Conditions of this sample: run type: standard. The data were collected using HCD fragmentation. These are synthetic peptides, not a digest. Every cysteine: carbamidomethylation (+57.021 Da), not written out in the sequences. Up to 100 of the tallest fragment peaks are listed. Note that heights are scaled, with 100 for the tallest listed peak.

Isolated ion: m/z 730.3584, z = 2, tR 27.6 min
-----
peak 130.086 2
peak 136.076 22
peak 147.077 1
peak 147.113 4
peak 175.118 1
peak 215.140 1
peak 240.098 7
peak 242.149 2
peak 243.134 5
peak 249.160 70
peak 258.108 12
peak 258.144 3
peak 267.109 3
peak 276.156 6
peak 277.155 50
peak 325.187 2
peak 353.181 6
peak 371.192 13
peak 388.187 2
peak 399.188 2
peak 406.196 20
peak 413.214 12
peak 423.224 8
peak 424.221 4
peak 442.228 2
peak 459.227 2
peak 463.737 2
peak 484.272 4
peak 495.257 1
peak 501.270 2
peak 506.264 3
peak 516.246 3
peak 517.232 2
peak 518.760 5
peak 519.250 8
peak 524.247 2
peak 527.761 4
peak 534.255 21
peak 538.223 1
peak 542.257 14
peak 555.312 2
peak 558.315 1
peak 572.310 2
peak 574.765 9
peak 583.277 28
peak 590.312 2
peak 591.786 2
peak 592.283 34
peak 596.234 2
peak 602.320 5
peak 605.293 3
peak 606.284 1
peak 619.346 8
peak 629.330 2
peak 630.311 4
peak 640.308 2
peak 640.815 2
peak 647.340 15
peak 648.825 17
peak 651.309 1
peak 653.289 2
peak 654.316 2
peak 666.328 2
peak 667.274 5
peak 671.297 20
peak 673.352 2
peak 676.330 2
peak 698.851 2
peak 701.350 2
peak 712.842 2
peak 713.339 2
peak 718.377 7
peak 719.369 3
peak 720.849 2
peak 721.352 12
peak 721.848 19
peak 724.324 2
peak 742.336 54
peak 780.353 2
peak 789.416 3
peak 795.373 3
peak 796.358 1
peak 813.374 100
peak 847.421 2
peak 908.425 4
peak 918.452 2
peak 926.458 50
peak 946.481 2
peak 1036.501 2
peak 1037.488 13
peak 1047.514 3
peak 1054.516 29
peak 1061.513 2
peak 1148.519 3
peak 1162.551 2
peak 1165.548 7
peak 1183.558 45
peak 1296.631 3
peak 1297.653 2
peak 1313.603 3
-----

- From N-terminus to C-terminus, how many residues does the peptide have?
  12 residues.

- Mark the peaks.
  y1-NH3+ at 130.086 | imm Y at 136.076 | y1+ at 147.113 | LE-CO internal at 215.140 | EQ-H2O internal at 240.098 | QL internal at 242.149 | LE internal at 243.134 | a2+ at 249.160 | EQ internal at 258.108 | y2-H2O+ at 258.144 | EH internal at 267.109 | y2+ at 276.156 | b2+ at 277.155 | LEQ-H2O internal at 353.181 | LEQ internal at 371.192 | b3-H2O+ at 388.187 | b3+ at 406.196 | y3+ at 413.214 | EQLA internal at 442.228 | y8++ at 463.737 | a4+ at 506.264 | b4-H2O+ at 516.246 | b4-NH3+ at 517.232 | y9-H2O++ at 518.760 | y9-NH3++ at 519.250 | y4-H2O+ at 524.247 | y9++ at 527.761 | b4+ at 534.255 | y4+ at 542.257 | y10-H2O++ at 583.277 | y10++ at 592.283 | a5+ at 619.346 | b5-H2O+ at 629.330 | b5-NH3+ at 630.311 | y11-NH3++ at 640.308 | y11-NH3++ isotope at 640.815 | b5+ at 647.340 | y11++ at 648.825 | y5-H2O+ at 653.289 | y5+ at 671.297 | b6-NH3+ at 701.350 | b6+ at 718.377 | precursor-H2O++ at 721.352 | precursor-NH3++ at 721.848 | y6-H2O+ at 724.324 | y6+ at 742.336 | b7+ at 789.416 | y7+ at 813.374 | b8+ at 918.452 | y8+ at 926.458 | y9-H2O+ at 1036.501 | y9-NH3+ at 1037.488 | y9+ at 1054.516 | y10-H2O+ at 1165.548 | y10+ at 1183.558 | y11+ at 1296.631 | b11+ at 1313.603

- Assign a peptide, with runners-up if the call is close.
  #1 YLEQLAAEEHEK - 99%